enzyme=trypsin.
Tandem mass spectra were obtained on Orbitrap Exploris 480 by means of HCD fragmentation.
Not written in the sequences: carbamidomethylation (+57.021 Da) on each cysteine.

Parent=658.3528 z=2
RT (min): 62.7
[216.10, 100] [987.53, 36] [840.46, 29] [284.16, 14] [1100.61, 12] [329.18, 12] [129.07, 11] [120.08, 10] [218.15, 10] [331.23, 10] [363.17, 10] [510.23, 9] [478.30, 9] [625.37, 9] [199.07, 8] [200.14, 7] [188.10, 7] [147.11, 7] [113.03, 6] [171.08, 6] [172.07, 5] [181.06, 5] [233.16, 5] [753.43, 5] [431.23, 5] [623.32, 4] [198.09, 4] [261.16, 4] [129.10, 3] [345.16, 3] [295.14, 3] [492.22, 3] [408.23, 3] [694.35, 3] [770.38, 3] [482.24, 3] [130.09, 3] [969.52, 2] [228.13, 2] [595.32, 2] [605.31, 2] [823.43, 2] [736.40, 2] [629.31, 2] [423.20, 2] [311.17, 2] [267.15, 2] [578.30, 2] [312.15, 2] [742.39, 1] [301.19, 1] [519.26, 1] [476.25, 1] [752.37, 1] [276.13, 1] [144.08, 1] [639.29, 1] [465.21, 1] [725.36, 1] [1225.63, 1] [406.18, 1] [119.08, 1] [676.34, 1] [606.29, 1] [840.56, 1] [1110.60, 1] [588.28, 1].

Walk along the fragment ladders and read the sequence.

A precursor at m/z 658.3528 with charge 2+ means a neutral mass of 1314.691 Da.

We read the y series from the C-terminus, starting from water plus a proton (19.018):
y1 147.11: +128.09 = K
y2 218.15: +71.04 = A
y3 331.23: +113.08 = L/I
y4 478.30: +147.07 = F
y5 625.37: +147.07 = F
y6 753.43: +128.06 = Q
y7 840.46: +87.03 = S
y8 987.53: +147.07 = F
y9 1100.61: +113.08 = L/I
Taking the last y ion from MH+ leaves 215.09 = a gap that fits N + T, or Q + S (order open)

b ions, from the N-terminus, starting at a proton (1.007):
b2 216.10: +215.09 = a gap that fits N + T, or Q + S (order open)
b3 329.18: +113.08 = L/I
b4 476.25: +147.07 = F

That gives {215.09}LFSQFFLAK; these steps do not settle the rest. Each L may be isoleucine.

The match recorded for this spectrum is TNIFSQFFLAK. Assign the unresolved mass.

215.09 Da is TN, whose residues add up to 215.091.
Total: 1314.697 Da calculated, 1314.691 Da from the precursor.

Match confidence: 99%
Peaks accounted for: 216.10 b2, 987.53 y8, 840.46 y7, 1100.61 y9, 329.18 b3, 120.08 imm. F, 218.15 y2, 331.23 y3, 363.17 internal FSQ, 510.23 internal FSQF, 478.30 y4, 625.37 y5, 199.07 b2-NH3, 200.14 y2-H2O, 188.10 a2, 147.11 y1, 233.16 internal IF-CO, 753.43 y6, 198.09 b2-H2O, 261.16 internal IF, 129.10 y1-H2O, 345.16 internal FSQ-H2O, 295.14 internal FF, 408.23 internal FFL, 130.09 y1-NH3, 969.52 y8-H2O, 228.13 internal NI, 736.40 y6-NH3, 423.20 internal QFF, 311.17 b3-H2O, 267.15 internal FF-CO, 312.15 b3-NH3, 301.19 a3, 476.25 b4, 276.13 internal QF